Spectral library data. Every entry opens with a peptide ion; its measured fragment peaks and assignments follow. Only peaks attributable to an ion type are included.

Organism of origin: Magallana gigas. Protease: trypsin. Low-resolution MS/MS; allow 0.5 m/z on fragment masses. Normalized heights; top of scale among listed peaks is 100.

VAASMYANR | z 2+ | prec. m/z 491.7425
171.14; 14 b2
242.23; 9 b3
289.24; 10 y2
311.26; 4 b4-H2O
329.24; 7 b4
360.30; 22 y3
361.25; 4 y3 M+1
397.88; 8 y7-H2O^2
406.86; 16 y7^2
442.32; 14 y8^2 or b5-H2O
460.31; 22 b5
461.38; 6 b5 M+1
482.60; 100 parent-H2O^2
523.24; 53 y4
524.20; 12 y4 M+1
605.30; 5 b6-H2O
623.33; 8 b6
654.33; 24 y5
655.36; 5 y5 M+1
676.39; 2 b7-H2O
694.37; 5 b7
723.37; 8 y6-H2O
741.38; 34 y6
742.36; 10 y6 M+1
812.38; 64 y7
813.38; 20 y7 M+1
883.47; 6 y8
884.40; 2 y8 M+1
Match confidence: confident, 99%

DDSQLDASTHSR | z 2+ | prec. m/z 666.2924
231.05; 4 b2
262.07; 4 y2
399.26; 7 y3
428.21; 11 b4-H2O
446.26; 7 b4
498.90; 11 y9-H2O^2
500.12; 16 y4
501.17; 5 y4 M+1
531.28; 4 a5
542.32; 15 b5-NH3 or y10-H2O^2
551.34; 66 y10^2
559.24; 11 b5
560.32; 5 b5 M+1
587.28; 24 y5
588.30; 8 y5 M+1
608.90; 28 y11^2
657.10; 100 parent-H2O^2
728.25; 3 b7-NH3
745.23; 7 b7
755.43; 4 y7-H2O
773.34; 54 y7
774.32; 20 y7 M+1
886.43; 32 y8
887.42; 11 y8 M+1
1070.43; 4 b10
Match confidence: confident, 99%

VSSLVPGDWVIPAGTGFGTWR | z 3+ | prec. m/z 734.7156
486.36; 22 b5
487.34; 5 b5 M+1
516.41; 19 y10-H2O^2
519.32; 4 y4
525.50; 45 y10^2
577.58; 8 b11^2
724.51; 10 y13^2
842.62; 8 b17^2
850.18; 74 y16-H2O^2
859.13; 100 y16^2
881.52; 6 y8
941.53; 3 b9
952.54; 3 y9
1031.49; 10 y10-H2O
1040.55; 11 b10
1041.57; 7 b10 M+1
1049.51; 19 y10
1050.55; 10 y10 M+1
1153.64; 25 b11
1154.65; 11 b11 M+1
Match confidence: confident, 99%